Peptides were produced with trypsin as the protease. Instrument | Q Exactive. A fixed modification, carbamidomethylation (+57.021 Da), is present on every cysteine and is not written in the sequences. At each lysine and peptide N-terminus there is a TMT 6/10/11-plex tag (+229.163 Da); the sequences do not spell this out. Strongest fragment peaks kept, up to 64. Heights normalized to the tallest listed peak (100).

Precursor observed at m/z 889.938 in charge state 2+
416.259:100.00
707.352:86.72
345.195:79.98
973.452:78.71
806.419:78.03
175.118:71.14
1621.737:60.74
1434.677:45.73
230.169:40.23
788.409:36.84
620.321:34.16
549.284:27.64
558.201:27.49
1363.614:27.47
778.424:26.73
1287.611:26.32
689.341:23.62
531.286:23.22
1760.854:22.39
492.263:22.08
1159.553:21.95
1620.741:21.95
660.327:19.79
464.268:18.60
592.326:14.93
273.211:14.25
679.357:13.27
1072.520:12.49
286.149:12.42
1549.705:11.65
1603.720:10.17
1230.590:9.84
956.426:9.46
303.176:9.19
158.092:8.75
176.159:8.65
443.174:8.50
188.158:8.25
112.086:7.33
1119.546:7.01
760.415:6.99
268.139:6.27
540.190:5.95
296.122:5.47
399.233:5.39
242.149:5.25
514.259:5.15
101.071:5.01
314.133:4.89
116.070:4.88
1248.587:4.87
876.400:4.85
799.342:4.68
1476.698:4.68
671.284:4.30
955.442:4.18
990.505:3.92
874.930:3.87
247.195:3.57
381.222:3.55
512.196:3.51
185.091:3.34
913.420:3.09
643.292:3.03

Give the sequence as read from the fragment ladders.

The precursor m/z of 889.938 at charge 2+ translates to a neutral mass of 1777.861 Da.

y ions read from the C-terminal end; the starting point is water plus a proton (19.018):
y1 175.118: +156.100 = R
y2 303.176: +128.058 = Q
y3 416.259: +113.083 = L/I
y4 531.286: +115.027 = D
y5 660.327: +129.041 = E
y7 876.400: +216.073 = possibly D + T, or E + S
y8 973.452: +97.052 = P
y9 1072.520: +99.068 = V
y10 1159.553: +87.033 = S
y11 1230.590: +71.037 = A
y12 1287.611: +57.021 = G
y13 1434.677: +147.066 = F
Beyond the last y ion, up to the whole peptide (MH+): 344.19 = D with the terminal +229.16

The b-ion series, read from the N-terminus, with a start of 1.007 (one proton):
b1 345.195: +344.188 = D with the terminal +229.16
b2 492.263: +147.068 = F
b3 549.284: +57.021 = G
b4 620.321: +71.037 = A
b5 707.352: +87.031 = S
b6 806.419: +99.067 = V
b8 990.505: +184.086 = possibly P + S
b9 1119.546: +129.041 = E
b10 1248.587: +129.041 = E
b11 1363.614: +115.027 = D
b12 1476.698: +113.084 = L/I
End of the b ladder to MH+ - H2O: 284.16 = possibly Q + R

Joining the ladders at b 990.505 and y 876.400: 87.03 = S

The matched peptide reads DFGASVPSEEDLQR and has a calculated mass of 1777.869 Da. The ladders do not distinguish L from I.

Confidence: 99%
Marked peaks: [(175.118, "y1"), (303.176, "y2"), (416.259, "y3"), (531.286, "y4"), (660.327, "y5"), (876.400, "y7"), (973.452, "y8"), (1072.520, "y9"), (1159.553, "y10"), (1230.590, "y11"), (1287.611, "y12"), (1434.677, "y13"), (345.195, "b1"), (492.263, "b2"), (549.284, "b3"), (620.321, "b4"), (707.352, "b5"), (806.419, "b6"), (990.505, "b8"), (1119.546, "b9"), (1248.587, "b10"), (1363.614, "b11"), (1476.698, "b12"), (158.092, "y1-NH3"), (286.149, "y2-NH3"), (399.233, "y3-NH3"), (514.259, "y4-NH3"), (955.442, "y8-H2O"), (956.426, "y8-NH3"), (689.341, "b5-H2O"), (788.409, "b6-H2O"), (464.268, "a2"), (592.326, "a4"), (679.357, "a5"), (778.424, "a6"), (185.091, "PS internal"), (242.149, "LQ internal"), (296.122, "PSE-H2O internal"), (314.133, "PSE internal"), (443.174, "PSEE internal"), (558.201, "PSEED internal"), (671.284, "PSEEDL internal"), (101.071, "immonium Q"), (112.086, "immonium R-NH3"), (230.169, "tag ion")]